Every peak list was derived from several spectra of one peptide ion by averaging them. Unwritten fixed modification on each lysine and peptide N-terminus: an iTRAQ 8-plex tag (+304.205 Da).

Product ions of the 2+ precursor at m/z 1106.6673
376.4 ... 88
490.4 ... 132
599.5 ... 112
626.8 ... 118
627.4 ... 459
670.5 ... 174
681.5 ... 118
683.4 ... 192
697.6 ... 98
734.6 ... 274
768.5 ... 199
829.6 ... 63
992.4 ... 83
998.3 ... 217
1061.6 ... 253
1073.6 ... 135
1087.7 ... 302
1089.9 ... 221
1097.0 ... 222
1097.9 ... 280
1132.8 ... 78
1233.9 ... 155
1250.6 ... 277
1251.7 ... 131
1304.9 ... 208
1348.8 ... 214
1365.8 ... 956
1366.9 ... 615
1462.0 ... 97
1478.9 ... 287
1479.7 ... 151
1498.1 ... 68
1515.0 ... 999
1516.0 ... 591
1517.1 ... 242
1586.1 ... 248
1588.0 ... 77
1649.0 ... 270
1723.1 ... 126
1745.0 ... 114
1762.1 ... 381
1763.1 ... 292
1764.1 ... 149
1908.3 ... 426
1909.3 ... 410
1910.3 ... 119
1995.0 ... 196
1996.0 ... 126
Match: ANHAPIATAVDIGILK [0.99]
Mods: only the fixed ones; Elemental formula: C86[13C]14H170N26[15N]2O27; Calculated mass: 2211.3201 Da; Explained intensity: 69%; Order taken from the database: P5-I6, V10-D11
Explained peaks: 1515.0 = y12, 1365.8 = b11, 1366.9 = b11 13C, 1516.0 = y12 13C, 627.4 = b3, 1762.1 = b15, 1763.1 = b15 13C, 1478.9 = b12, 1097.9 = precursor-H2O 2+, 734.6 = y4, 1649.0 = b14, 1061.6 = y7, 1586.1 = y13, 1348.8 = b11-NH3, 1304.9 = y10, 768.5 = b13 2+, 683.4 = b11 2+, 670.5 = a4, 1233.9 = y9, 1479.7 = b12 13C, 490.4 = b2, 1723.1 = y14, 681.5 = b4-NH3, 1745.0 = b15-NH3, 599.5 = a3, 376.4 = b1, 1132.8 = y8, 1498.1 = y12-NH3, 829.6 = y5-H2O

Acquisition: Sample from Arabidopsis thaliana. The fragments were produced by CID. Low-resolution MS/MS; allow 0.5 m/z on fragment masses.